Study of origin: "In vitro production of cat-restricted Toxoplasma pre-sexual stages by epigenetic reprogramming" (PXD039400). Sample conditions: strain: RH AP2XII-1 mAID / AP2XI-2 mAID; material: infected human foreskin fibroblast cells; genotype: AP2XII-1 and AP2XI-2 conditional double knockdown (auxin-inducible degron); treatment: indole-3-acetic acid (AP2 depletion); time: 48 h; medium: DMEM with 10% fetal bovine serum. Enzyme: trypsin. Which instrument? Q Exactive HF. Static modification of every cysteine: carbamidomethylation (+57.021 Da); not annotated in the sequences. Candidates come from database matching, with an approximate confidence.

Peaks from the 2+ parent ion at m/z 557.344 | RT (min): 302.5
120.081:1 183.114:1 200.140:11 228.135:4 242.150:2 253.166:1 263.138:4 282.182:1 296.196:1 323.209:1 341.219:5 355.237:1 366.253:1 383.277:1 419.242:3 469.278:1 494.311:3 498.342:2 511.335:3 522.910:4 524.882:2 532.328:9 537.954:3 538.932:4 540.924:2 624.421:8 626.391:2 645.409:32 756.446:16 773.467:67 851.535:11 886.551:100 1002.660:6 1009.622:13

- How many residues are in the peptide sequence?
  Its length is 9 residues.

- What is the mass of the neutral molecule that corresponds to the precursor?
  It comes to 1112.673 Da, via (m/z − 1.00728) × 2.

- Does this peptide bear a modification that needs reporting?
  No, there is none to report.

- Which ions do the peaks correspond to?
  263.138 = y2+ +PF, 419.242 = y3+ +R, 532.328 = y4+ +L, 645.409 = y5+ +L, 323.209 = y5++, 773.467 = y6+ +Q, 886.551 = y7+ +L, 228.135 = b2+ +NL, 341.219 = b3+ +L, 469.278 = b4+ +Q, 756.446 = y6-NH3+, 200.140 = a2+, 242.150 = internal-LQ, 355.237 = internal-LLQ, 383.277 = internal-LLR, 511.335 = internal-QLLR, 120.081 = immonium F

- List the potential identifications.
  NLLQLLRPF (confidence 99%)

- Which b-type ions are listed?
  b2, b3 and b4.

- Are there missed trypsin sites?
  None present.

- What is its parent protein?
  PCI domain-containing protein (BN1205_068740, B9PN16, Toxoplasma gondii), residues 418 to 426.

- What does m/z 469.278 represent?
  That's b4+ at m/z 469.278, in other words the first 4 residues (NLLQ), charge 1+.